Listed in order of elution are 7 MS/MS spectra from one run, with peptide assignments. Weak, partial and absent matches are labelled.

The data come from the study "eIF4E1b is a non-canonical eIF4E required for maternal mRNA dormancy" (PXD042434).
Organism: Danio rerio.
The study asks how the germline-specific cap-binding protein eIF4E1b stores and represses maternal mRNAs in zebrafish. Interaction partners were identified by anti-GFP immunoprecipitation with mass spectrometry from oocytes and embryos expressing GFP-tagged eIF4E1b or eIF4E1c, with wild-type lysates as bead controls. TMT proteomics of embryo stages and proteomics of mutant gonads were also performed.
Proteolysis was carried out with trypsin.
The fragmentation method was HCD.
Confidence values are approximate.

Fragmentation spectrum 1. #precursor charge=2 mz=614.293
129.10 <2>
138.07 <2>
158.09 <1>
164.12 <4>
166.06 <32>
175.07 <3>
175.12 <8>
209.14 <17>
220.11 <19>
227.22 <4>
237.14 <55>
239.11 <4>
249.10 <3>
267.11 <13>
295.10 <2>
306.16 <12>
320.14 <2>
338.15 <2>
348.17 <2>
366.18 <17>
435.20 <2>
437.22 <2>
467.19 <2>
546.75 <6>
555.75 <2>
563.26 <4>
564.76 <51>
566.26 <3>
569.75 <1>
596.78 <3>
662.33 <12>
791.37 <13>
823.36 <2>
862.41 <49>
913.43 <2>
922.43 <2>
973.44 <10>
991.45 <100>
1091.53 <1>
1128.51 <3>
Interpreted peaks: y1 +R at 175.12 | y2 +M at 306.16 | y3 +E at 435.20 | y4 +Q at 563.26 | y5 +V at 662.33 | y6 +Q(+0.98) at 791.37 | y7 +A at 862.41 | y8 +E at 991.45 | y9 +H at 1128.51 | y9++ at 564.76 | b2 +VH at 237.14 | b3 +E at 366.18 | b4 +A at 437.22 | b5 +Q(+0.98) at 566.26 | b8 +VQE at 922.43 | y1-NH3 at 158.09 | y8-H2O at 973.44 | y9-H2O++ at 555.75 | b3-H2O at 348.17 | a2 at 209.14 | internal-HE-CO at 239.11 | internal-HE-H2O at 249.10 | internal-HE at 267.11 | internal-HEA-H2O at 320.14 | internal-HEA at 338.15 | internal-HEAQ(+0.98) at 467.19
Rank 1: VHEAQ(+0.98)VQEMR, probability 99%
Formula: C50H82N16O18S
Share of listed intensity explained: 83%
Bond coverage: 9 of 9
Precursor neutral mass: 1226.571 Da

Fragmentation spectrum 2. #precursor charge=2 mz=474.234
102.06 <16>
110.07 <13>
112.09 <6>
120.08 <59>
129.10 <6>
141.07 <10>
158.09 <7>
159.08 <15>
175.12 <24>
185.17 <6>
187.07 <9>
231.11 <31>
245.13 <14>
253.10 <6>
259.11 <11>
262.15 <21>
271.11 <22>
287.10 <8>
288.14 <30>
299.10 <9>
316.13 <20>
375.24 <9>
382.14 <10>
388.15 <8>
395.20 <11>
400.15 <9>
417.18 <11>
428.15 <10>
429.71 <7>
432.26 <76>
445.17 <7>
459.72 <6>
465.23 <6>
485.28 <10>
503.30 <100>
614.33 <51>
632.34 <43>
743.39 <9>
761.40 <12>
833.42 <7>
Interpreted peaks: y1 +R at 175.12 | y2 +S at 262.15 | y3 +I at 375.24 | y4 +G at 432.26 | y5 +A at 503.30 | y6 +E(-18.01) at 614.33 | y7 +F at 761.40 | b2 +GE at 187.07 | b4 +FE(-18.01) at 445.17 | y1-NH3 at 158.09 | y2-NH3 at 245.13 | y5-H2O at 485.28 | y7-H2O at 743.39 | b3-H2O at 316.13 | a2 at 159.08 | a4 at 417.18 | precursor-H2O++ at 465.23 | internal-FE(-18.01)-CO at 231.11 | internal-FE(-18.01) at 259.11 | internal-EFE(-18.01) at 388.15 | E immonium at 102.06 | R-NH3 immonium at 112.09 | F immonium at 120.08
Rank 1: GEFE(-18.01)AGISR, probability 65%
Precursor neutral mass: 946.453 Da

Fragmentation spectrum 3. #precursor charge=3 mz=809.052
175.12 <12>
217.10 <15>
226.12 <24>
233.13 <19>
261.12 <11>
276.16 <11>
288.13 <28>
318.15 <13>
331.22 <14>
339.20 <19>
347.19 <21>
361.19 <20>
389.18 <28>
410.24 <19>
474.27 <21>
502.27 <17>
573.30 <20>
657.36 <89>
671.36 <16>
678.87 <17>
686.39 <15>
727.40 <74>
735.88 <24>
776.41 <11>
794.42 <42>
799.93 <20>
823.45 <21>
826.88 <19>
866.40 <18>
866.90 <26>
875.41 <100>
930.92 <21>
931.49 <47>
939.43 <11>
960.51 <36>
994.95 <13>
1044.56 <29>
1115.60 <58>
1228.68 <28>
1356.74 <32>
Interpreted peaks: y1 +R at 175.12 | y2 +R at 331.22 | y16++ at 826.88 | y17++ +P at 875.41 | y18++ +Q at 939.43 | y17-H2O++ at 866.40 | y17-NH3++ at 866.90 | y18-NH3++ at 930.92 | y19-NH3++ at 994.95 | b2-H2O at 217.10 | b3-H2O at 288.13
Rank 1: FSALQQPPSSSSSSSANIDSDRR via the M+1 peak, probability 60%
Precursor neutral mass: 2424.134 Da (M+1 peak)

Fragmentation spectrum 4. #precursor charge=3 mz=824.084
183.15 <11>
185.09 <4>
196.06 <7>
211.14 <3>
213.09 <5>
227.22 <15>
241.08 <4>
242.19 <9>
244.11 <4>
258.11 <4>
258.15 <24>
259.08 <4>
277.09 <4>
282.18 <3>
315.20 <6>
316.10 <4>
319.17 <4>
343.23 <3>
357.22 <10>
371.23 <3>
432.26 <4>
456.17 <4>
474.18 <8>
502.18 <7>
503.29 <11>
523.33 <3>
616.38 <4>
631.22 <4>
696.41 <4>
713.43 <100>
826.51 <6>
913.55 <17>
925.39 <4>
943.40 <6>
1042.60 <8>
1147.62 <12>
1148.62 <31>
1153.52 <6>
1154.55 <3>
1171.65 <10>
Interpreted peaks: y3 +SGR at 319.17 | y4 +L at 432.26 | y5 +A at 503.29 | y6 +I at 616.38 | y7 +P at 713.43 | y7++ at 357.22 | y8 +I at 826.51 | y9 +S at 913.55 | y10 +E at 1042.60 | b2 +EM(+15.99) at 277.09 | y7-NH3 at 696.41 | b2-CH4SO at 213.09 | b2-H2O at 259.08 | b3-H2O at 316.10 | b4-H2O at 502.18 | b5-H2O at 631.22 | b8-H2O at 943.40 | internal-PI-CO at 183.15 | internal-PS at 185.09 | internal-PI at 211.14 | internal-GW at 244.11 | internal-QE at 258.11 | internal-EK at 258.15 | internal-PIA at 282.18 | internal-QEES at 474.18
Rank 1: EM(+15.99)GWEKPSPIQEESIPIALSGR, probability 90%
Formula: C108H172N28O36S
Share of listed intensity explained: 69%
Bond coverage: 9 of 21
Precursor neutral mass: 2469.230 Da

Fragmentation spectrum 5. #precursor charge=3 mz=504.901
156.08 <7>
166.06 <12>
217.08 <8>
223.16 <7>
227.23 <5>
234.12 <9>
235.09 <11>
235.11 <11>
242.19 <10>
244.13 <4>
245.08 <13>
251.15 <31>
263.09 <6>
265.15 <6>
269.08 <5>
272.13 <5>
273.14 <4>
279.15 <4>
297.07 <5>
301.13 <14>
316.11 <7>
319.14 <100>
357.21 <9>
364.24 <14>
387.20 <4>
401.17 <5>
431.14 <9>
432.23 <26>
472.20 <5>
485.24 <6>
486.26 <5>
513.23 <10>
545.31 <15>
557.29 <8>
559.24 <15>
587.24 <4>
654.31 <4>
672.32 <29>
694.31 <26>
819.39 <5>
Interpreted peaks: y2 +HY at 319.14 | y3 +I at 432.23 | y4 +I at 545.31 | y5 +C[+45.9877] at 694.31 | b2 +LK at 242.19 | b3 +D at 357.21 | b4 +E at 486.26 | b5 +A at 557.29 | b5++ at 279.15 | b6 +D at 672.32 | b7 +F at 819.39 | y2-H2O at 301.13 | b6-H2O at 654.31 | internal-DE-CO at 217.08 | internal-IH-CO at 223.16 | internal-C[+45.9877]I-CO at 235.09 | internal-KD at 244.13 | internal-DE at 245.08 | internal-IH at 251.15 | internal-C[+45.9877]I at 263.09 | internal-FC[+45.9877]-CO at 269.08 | internal-FC[+45.9877] at 297.07 | internal-DEA at 316.11 | internal-IIH at 364.24 | internal-DEAD at 431.14 | internal-C[+45.9877]IIH at 513.23
Rank 1: LKDEADFC[+45.9877]IIHY, probability 90%
Precursor neutral mass: 1511.681 Da

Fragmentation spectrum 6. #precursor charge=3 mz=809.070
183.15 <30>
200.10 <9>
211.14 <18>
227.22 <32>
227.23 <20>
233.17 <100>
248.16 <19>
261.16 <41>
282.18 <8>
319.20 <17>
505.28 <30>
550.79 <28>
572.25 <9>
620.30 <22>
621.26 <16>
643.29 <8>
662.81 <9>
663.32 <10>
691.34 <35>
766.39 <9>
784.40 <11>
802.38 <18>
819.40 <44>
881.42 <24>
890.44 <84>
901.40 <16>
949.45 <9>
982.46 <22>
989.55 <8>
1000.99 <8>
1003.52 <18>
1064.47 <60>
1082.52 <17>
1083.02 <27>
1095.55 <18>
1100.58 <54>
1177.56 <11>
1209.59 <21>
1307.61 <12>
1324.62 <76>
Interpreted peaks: y2 +TK at 248.16 | y3 +A at 319.20 | y4 +W at 505.28 | y5 +D at 620.30 | y6 +A at 691.34 | y7 +Q at 819.40 | y8 +A at 890.44 | y9 +L at 1003.52 | y10 +P at 1100.58 | y10++ at 550.79 | y18++ at 1000.99 | y19++ +Y at 1082.52 | b2 +FL at 261.16 | b6 at 766.39 | b7 +N(+0.98) at 881.42 | b8 +T at 982.46 | b9 +I at 1095.55 | b10 +N at 1209.59 | b11 +D at 1324.62 | b11++ at 662.81 | y7-NH3 at 802.38 | a2 at 233.17 | internal-PL-CO at 183.15 | internal-AQ at 200.10 | internal-PL at 211.14 | internal-PLA at 282.18 | b11++ M+1 at 663.32 | y19++ M+1 at 1083.02
Rank 1: FLYADRN(+0.98)TINDPLAQADWATK via the M+1 peak, probability 90%
Formula: C109H162N28O35
Share of listed intensity explained: 79%
Bond coverage: 16 of 20
Precursor neutral mass: 2424.188 Da (M+1 peak)

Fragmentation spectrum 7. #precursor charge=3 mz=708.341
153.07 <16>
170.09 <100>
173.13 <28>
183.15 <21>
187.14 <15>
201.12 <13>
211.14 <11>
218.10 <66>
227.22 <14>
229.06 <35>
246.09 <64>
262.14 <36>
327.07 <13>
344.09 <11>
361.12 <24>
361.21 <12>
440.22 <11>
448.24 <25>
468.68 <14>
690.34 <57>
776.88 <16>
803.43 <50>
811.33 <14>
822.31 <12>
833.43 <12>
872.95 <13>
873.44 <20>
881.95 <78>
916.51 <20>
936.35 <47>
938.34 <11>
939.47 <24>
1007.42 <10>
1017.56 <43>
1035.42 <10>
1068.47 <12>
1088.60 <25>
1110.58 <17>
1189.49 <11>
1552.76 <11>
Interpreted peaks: y2 +DK at 262.14 | y3 +V at 361.21 | y4 +S at 448.24 | y6 +NQ at 690.34 | y7 +L at 803.43 | y8 +L at 916.51 | y9 +T at 1017.56 | y10 +A at 1088.60 | y14 at 1552.76 | y14++ at 776.88 | y15++ +L at 833.43 | y16++ +P at 881.95 | y17++ +D at 939.47 | b2 +NM at 246.09 | b3 +D at 361.12 | b7 at 822.31 | b8 +N at 936.35 | b9 +V at 1035.42 | y16-H2O++ at 872.95 | y16-NH3++ at 873.44 | b2-NH3 at 229.06 | b3-NH3 at 344.09 | b11-H2O at 1189.49 | a2 at 218.10 | a9 at 1007.42 | internal-PL-CO at 183.15 | internal-PL at 211.14 | internal-DPLN at 440.22
Rank 1: NMDPLNDNVATLLNQSVDK plus a sodium ion in place of a proton (+21.982 Da), site not determined, probability 90%
Precursor neutral mass: 2122.001 Da